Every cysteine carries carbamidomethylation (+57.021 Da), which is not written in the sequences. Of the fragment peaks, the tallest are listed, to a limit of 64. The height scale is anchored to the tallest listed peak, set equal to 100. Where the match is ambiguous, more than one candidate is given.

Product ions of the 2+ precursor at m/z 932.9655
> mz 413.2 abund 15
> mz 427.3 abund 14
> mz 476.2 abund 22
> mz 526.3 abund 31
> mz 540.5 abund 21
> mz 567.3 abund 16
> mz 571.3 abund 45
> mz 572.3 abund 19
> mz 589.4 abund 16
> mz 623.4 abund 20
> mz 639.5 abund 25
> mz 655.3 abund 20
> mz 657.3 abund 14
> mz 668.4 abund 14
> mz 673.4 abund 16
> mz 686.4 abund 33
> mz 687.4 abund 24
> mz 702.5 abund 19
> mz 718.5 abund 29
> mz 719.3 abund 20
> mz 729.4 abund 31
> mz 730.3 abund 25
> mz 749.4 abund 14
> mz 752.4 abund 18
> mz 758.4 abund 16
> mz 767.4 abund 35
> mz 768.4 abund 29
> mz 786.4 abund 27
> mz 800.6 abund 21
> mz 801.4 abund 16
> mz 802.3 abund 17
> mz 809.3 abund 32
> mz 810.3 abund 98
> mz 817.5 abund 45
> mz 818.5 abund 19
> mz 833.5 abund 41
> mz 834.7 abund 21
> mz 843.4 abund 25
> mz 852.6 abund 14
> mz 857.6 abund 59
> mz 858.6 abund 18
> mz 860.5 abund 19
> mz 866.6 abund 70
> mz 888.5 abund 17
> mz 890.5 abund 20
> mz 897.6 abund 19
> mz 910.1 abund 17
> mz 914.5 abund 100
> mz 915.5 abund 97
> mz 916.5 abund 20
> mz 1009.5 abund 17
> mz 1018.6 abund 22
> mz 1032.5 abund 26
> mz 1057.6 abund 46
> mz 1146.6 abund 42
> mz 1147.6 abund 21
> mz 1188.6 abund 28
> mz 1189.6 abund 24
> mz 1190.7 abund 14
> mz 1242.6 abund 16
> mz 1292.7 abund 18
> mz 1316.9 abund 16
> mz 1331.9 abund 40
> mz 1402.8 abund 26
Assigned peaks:
719.3,y7
1032.5,y11
1242.6,y13
623.4,b5
833.5,b7
890.5,b8
1018.6,b10
1146.6,b11
1402.8,b14
866.6,b17^2
702.5,b6-18
834.7,b7 isotope
1147.6,b11 isotope
Likeliest peptide: IMIHQPLGGAQGQATDID (0.99)
Modified residues: none | Calculated monoisotopic mass: 1863.9149 Da | Precursor error: +0.8 ppm | Backbone bonds with an ion: 7 of 17 | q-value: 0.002 | Protein's organism: Myxococcus xanthus | Observed mass: 1863.916 Da | Termini: one end was not made by the enzyme

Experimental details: Derived from Myxococcus xanthus DK 1622. Experimental condition: strain: DK1622; material: colony cells from interaction zone; medium: CTT agar (1.5%); pairing: wild type with wild type (non-boundary); genotype: wild type. The protein sample was treated with trypsin for digestion. Instrument: LTQ Orbitrap Velos; fragmentation: CID. The fragment scans are low resolution (about ±0.5 m/z).